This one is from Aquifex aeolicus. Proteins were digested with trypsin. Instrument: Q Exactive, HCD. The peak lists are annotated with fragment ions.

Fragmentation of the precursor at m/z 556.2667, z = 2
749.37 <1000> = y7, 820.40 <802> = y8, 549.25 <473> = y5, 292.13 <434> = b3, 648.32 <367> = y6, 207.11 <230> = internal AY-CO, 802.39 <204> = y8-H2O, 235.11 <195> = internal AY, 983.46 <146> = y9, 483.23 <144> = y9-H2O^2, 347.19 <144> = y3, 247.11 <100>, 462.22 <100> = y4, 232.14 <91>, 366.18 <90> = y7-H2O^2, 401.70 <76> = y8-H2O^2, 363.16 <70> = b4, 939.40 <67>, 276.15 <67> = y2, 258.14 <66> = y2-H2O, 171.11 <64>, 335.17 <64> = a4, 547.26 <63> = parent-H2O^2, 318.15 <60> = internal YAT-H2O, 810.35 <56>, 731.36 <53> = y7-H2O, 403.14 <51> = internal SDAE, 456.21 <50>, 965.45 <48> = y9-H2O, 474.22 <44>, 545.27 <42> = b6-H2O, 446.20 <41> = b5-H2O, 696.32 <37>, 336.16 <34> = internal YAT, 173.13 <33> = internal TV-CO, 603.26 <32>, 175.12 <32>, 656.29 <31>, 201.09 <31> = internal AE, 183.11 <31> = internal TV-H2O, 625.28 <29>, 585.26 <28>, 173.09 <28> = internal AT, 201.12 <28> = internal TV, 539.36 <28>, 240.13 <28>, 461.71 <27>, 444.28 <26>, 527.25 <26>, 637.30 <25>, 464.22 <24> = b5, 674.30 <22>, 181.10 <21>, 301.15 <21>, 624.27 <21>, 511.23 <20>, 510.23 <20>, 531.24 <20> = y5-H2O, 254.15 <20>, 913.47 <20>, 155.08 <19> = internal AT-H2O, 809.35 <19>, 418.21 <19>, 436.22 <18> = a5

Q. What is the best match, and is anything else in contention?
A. GAYATVSDAEK (0.99)

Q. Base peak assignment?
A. The signal at m/z 749.37 corresponds to y7, namely the last 7 residues (TVSDAEK), charge 1+.

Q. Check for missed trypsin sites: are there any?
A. No missed sites.

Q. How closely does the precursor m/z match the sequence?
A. We calculate m/z 556.2669, so the error is -0.4 ppm.

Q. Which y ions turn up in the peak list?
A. y2, y3, y4, y5, y6, y7, y8 and y9.